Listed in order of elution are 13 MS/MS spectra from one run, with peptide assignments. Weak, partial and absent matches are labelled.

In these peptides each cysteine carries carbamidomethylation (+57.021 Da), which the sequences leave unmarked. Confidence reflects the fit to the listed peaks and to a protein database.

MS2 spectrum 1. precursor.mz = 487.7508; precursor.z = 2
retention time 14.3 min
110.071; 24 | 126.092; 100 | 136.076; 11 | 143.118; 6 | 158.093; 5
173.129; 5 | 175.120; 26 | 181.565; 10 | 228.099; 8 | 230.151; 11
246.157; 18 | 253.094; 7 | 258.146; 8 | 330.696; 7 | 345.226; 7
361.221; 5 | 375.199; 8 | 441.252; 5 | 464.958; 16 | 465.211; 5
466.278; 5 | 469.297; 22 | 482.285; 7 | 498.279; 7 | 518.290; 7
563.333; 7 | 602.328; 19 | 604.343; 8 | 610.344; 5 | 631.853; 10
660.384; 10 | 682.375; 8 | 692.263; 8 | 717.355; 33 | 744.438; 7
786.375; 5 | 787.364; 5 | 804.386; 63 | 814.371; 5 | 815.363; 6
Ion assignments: y1+ at 175.120; y2+ at 246.157; y3+ at 375.199; y5+ at 602.328; y6+ at 717.355; y7+ at 804.386; b2+ at 258.146; y1-NH3+ at 158.093; y7-H2O+ at 786.375; y7-NH3+ at 787.364; a1+ at 143.118; a2+ at 230.151; imm K(ac)-NH3 at 126.092
Leading candidate: K[Acetyl]SDNLEAR (confidence 0.85); alternatively [Acetyl]-KSDNLEAR (confidence 0.10)
Positional isomers that this scan does not fully resolve.

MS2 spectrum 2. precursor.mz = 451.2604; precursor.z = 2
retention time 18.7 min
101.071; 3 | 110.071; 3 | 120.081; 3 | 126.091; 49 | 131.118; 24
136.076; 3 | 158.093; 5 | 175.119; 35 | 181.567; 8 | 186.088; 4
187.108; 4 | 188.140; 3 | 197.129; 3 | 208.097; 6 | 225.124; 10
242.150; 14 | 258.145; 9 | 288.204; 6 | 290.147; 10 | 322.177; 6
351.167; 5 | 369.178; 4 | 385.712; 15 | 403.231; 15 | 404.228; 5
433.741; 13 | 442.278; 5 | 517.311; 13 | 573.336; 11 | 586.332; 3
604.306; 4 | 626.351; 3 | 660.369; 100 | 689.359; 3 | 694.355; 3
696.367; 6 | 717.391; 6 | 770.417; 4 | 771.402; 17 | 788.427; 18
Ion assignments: y1+ at 175.119; y2+ at 290.147; y3+ at 403.231; y4+ at 573.336; y5+ at 660.369; y6+ at 788.427; b2+ at 242.150; y1-NH3+ at 158.093; y5-NH3++ at 322.177; y6-H2O+ at 770.417; y6-NH3+ at 771.402; y6-H2O++ at 385.712; b2-NH3+ at 225.124; int(SK[Acetyl]) at 258.145; imm Q at 101.071; imm K(ac)-NH3 at 126.091
Leading candidate: LQSK[Acetyl]IDR (confidence 0.99)

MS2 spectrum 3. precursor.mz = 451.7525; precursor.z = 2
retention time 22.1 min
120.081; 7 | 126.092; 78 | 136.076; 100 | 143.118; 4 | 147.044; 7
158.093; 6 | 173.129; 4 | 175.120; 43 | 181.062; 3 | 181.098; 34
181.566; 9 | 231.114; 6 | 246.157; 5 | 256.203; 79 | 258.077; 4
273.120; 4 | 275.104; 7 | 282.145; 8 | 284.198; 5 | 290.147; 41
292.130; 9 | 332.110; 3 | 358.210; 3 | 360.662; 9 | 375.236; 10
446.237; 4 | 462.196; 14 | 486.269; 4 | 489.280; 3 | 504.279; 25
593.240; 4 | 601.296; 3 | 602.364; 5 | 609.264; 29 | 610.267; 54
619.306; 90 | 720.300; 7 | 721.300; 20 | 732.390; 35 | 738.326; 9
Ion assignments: y1+ at 175.120; y3+ at 375.236; y4+ at 504.279; y5+ at 619.306; y6+ at 732.390; b2+ at 284.198; y1-NH3+ at 158.093; y3-NH3+ at 358.210; y4-H2O+ at 486.269; y5-H2O+ at 601.296; a1+ at 143.118; a2+ at 256.203; int(DES) at 332.110; imm K(ac)-NH3 at 126.092
Leading candidate: K[Acetyl]IDESIR (confidence 0.95)

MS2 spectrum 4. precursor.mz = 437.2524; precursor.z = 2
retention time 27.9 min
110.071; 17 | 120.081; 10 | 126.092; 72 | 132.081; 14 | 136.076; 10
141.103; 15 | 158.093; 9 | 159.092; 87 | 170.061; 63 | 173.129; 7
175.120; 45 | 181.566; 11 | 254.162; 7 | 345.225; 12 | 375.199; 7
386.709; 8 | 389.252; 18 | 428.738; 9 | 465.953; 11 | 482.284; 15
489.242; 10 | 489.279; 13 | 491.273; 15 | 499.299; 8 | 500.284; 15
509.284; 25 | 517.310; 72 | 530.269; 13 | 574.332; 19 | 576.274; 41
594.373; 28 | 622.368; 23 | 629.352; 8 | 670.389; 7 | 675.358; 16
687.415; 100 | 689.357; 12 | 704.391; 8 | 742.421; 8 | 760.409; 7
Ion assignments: y1+ at 175.120; y2+ at 345.225; y4+ at 517.310; y5+ at 574.332; y6+ at 760.409; y1-NH3+ at 158.093; y4-H2O+ at 499.299; y4-NH3+ at 500.284; precursor-NH3++ at 428.738; imm K(ac)-NH3 at 126.092; imm W at 159.092
Leading candidate: IWGTAK[Acetyl]R (confidence 0.90)

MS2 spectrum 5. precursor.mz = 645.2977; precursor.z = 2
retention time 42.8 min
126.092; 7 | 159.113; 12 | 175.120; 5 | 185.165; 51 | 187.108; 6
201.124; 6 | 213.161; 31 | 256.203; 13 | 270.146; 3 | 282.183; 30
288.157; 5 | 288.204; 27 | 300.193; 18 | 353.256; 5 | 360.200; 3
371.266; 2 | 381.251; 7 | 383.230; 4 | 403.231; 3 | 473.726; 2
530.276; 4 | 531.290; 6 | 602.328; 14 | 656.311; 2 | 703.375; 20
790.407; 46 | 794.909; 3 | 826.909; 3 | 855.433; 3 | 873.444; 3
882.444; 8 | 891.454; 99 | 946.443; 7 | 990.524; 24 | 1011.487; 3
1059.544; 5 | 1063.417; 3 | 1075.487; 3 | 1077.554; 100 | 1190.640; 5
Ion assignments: y1+ at 175.120; y8+ at 1063.417
Leading candidate: ILESCSFDYR (confidence 0.25)

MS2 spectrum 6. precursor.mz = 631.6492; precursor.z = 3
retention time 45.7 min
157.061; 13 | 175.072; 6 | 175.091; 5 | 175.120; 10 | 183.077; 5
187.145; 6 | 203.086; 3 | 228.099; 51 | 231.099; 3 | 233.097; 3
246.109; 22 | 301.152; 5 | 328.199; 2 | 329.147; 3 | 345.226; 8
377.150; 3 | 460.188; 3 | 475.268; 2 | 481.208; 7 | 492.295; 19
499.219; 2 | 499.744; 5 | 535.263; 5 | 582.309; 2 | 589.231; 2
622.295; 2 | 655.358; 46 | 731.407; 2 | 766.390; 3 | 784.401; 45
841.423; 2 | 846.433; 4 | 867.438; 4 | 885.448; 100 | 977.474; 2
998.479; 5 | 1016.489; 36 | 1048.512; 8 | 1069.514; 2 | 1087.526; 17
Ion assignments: -
Leading candidate: unassigned

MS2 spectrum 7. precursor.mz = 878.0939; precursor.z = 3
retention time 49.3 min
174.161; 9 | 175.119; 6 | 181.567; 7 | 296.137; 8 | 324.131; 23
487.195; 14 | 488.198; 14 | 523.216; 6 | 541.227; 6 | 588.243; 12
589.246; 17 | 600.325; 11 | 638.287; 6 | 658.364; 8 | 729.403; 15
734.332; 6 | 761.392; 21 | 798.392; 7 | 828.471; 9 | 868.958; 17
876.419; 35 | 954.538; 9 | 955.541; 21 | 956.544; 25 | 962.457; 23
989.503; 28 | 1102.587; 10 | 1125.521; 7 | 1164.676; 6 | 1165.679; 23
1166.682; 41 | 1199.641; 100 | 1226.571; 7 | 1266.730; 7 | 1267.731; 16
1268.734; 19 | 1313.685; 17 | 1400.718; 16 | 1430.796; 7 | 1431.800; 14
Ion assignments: y1+ at 175.119; y5+ at 658.364; y6+ at 729.403; y7+ at 828.471
Leading candidate: IEPPAMHAEPLDTDESAVAAK[Acetyl]NQR (confidence 0.60)
Likely co-fragmented peptide: VGEASNPLLDGNNLSTR [z=2] - y7+ at 761.392; y8+ at 876.419; y9+ at 989.503; y10+ at 1102.587; y11+ at 1199.641; y12+ at 1313.685; y13+ at 1400.718

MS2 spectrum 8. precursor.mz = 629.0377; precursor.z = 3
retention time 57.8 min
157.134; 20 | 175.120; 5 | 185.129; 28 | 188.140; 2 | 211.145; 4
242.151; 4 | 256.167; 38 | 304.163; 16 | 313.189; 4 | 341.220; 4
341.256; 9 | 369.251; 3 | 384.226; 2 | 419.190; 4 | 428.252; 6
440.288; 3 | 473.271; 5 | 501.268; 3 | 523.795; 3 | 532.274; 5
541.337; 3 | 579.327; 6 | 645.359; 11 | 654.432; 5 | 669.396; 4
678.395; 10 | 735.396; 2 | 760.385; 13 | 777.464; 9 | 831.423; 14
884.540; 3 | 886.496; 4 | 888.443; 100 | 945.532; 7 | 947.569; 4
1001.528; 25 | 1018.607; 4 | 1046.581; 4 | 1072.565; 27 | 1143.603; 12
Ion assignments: -
Leading candidate: not identified

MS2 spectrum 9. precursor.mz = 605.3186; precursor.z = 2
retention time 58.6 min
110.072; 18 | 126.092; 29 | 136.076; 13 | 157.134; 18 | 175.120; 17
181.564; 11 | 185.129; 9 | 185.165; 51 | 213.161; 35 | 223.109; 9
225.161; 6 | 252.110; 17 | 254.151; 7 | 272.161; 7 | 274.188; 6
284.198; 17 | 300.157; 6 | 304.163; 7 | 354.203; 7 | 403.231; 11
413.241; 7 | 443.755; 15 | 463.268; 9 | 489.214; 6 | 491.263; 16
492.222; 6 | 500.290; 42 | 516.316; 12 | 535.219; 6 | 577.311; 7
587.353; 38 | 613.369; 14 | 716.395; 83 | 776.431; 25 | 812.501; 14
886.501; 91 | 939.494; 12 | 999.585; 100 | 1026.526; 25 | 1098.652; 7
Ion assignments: -
Leading candidate: unknown

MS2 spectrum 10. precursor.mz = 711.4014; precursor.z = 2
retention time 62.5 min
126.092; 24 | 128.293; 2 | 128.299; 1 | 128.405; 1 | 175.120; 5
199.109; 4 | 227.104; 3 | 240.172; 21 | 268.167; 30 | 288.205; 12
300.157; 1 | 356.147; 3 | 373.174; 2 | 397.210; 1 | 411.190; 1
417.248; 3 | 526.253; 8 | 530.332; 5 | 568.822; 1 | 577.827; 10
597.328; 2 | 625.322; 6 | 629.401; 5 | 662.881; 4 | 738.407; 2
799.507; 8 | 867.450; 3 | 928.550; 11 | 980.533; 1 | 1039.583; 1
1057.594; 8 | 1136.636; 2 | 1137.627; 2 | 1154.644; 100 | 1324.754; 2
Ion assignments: y1+ at 175.120; y2+ at 288.205; y9+ at 1154.644; y9++ at 577.827; b3+ at 268.167; b8+ at 867.450; y9-H2O+ at 1136.636; y9-NH3+ at 1137.627; y9-H2O++ at 568.822; a3+ at 240.172; imm K(ac)-NH3 at 126.092
Leading candidate: APVWQLGDK[Acetyl]PIR (confidence 0.15); alternatively APWVQLGDK[Acetyl]PIR (confidence 0.10)
The peaks leave doubt about the order of one residue pair.

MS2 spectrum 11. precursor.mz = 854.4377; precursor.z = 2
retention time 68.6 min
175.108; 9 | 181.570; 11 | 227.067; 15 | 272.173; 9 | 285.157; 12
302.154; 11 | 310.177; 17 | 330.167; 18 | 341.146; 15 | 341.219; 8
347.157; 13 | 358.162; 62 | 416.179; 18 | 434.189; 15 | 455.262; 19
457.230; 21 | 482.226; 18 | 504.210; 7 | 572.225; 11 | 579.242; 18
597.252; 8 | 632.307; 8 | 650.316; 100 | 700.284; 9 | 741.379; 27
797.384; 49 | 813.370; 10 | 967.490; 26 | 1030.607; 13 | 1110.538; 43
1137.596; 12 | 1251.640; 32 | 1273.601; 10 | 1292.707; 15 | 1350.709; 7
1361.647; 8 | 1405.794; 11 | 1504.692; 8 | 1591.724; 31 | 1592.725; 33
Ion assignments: -
Leading candidate: unidentified

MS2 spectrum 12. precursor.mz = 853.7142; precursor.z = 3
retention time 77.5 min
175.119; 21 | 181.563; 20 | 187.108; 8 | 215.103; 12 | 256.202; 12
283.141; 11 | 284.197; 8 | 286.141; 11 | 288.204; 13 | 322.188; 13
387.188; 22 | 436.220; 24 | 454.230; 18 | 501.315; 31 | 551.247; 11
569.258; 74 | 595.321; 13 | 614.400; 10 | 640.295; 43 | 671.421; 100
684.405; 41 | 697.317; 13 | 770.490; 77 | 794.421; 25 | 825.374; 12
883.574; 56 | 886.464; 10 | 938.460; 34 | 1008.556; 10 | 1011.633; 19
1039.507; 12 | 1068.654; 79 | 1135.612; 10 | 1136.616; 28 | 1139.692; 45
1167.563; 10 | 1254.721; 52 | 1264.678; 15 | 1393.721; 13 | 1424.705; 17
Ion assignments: y1+ at 175.119; y5+ at 684.405; y7+ at 886.464; b2+ at 215.103; a2+ at 187.108
Leading candidate: [Acetyl]-TASSNDDDLIFECYSDPELK[Acetyl]R (confidence 0.60)

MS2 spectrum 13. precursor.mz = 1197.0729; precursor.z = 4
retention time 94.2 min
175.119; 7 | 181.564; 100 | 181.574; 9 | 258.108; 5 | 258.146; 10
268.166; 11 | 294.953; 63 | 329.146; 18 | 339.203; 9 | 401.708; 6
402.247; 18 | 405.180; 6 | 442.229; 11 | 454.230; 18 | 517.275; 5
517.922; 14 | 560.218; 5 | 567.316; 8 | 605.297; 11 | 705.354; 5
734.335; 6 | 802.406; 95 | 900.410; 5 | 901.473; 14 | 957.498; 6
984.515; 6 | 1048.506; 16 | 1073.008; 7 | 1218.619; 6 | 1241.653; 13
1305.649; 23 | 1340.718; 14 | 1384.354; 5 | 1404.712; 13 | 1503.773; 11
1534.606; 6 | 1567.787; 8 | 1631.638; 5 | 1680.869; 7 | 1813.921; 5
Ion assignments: -
Leading candidate: unknown

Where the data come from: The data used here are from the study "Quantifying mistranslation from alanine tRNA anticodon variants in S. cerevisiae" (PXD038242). Taxonomy: Saccharomyces cerevisiae. The protease here was trypsin. Fragment spectra were generated by HCD and measured on Orbitrap Eclipse.